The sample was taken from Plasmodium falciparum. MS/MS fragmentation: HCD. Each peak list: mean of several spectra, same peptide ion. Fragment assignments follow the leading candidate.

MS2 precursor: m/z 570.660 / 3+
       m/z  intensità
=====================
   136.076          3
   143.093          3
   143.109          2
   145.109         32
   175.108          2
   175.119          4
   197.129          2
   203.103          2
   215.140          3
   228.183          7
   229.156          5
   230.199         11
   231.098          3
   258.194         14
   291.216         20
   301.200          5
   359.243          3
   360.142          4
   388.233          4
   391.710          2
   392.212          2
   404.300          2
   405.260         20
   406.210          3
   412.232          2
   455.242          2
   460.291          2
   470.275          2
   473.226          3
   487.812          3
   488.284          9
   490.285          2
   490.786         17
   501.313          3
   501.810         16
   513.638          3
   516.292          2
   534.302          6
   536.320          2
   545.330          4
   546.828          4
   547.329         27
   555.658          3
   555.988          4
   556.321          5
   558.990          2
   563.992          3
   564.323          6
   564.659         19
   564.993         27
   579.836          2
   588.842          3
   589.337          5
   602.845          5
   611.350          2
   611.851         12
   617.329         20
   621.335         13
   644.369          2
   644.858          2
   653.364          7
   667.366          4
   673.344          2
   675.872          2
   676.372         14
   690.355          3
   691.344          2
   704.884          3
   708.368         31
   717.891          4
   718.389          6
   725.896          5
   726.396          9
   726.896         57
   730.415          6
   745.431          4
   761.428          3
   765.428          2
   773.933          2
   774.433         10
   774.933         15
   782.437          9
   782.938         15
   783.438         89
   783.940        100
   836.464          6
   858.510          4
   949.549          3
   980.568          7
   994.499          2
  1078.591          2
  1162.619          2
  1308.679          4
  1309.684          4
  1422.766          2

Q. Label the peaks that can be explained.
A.
291.22  y1
405.26  y2
534.30  y3
621.34  y4
708.37  y5
980.57  y6
490.79  y6++
547.33  y7++
611.85  y8++
676.37  y9++
726.90  y10++
258.19  b1
359.24  b2
488.28  b3
617.33  b4
730.42  b5
501.81  b6++
545.33  b7++
588.84  b8++
653.36  b9++
388.23  y2-NH3
516.29  y3-H2O
690.36  y5-H2O
691.34  y5-NH3
602.85  y8-H2O++
667.37  y9-H2O++
717.89  y10-H2O++
718.39  y10-NH3++
470.28  b3-H2O
536.32  b7-H2O++
579.84  b8-H2O++
230.20  a1
460.29  a3
589.34  a4
564.66  precursor-H2O+++
203.10  TE-CO internal
231.10  TE internal
360.14  TEE internal
473.23  TEEI internal
644.37  EEIK(itraq4) internal
145.11  tag ion
564.99  precursor-H2O+++ isotope

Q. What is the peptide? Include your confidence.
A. (itraq4)-LTEEIK(itraq4)SSENK(itraq4), probability 99%